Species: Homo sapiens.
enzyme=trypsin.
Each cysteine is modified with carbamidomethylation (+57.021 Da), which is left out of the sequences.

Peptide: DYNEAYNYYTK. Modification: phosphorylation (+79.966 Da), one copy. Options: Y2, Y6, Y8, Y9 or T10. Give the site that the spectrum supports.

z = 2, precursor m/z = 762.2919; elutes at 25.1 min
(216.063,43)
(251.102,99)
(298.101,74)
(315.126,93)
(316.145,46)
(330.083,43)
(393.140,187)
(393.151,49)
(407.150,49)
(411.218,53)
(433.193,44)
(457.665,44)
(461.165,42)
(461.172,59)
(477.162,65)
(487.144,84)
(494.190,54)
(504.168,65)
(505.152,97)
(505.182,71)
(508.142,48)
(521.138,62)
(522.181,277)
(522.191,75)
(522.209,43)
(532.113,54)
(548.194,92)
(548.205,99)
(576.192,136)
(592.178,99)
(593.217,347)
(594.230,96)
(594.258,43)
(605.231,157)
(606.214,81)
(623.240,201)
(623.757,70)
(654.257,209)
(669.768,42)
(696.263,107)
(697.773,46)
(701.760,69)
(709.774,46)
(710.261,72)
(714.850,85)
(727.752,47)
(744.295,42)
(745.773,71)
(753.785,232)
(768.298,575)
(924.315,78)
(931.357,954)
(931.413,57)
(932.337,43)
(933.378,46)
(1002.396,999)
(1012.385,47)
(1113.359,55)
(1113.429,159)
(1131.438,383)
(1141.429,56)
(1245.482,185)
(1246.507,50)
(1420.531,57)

The modification must be on Y8, not on Y9, to fit y3 at 411.218 and b8 at 1113.359. There is a fit between y4 at 654.257 and y5 at 768.298 and Y8, and none between y4 at 654.257 and y5 at 768.298 and Y6. Agreement with y3 at 411.218 and b8 at 1113.359 is found for Y8 but not for T10. The location is Y8: DYNEAYNY(ph)YTK.

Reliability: 0.90
Could also be: DYNEAYNYY(ph)TK (prob. 0.05)
Annotated peaks for the first candidate: 251.102 is a2, 393.140 is b3, 411.218 is y3, 457.665 is y6-17^2, 494.190 is a4, 504.168 is b4-18, 505.152 is b4-17, 522.181 is b4, 576.192 is b5-17, 592.178 is int(AYNY(ph)), 593.217 is b5, 623.240 is y9^2, 654.257 is y4, 696.263 is y10-17^2, 753.785 is prec-17^2, 768.298 is y5, 931.357 is y6, 1002.396 is y7, 1113.359 is b8, 1113.429 is y8-18, 1131.438 is y8, 1245.482 is y9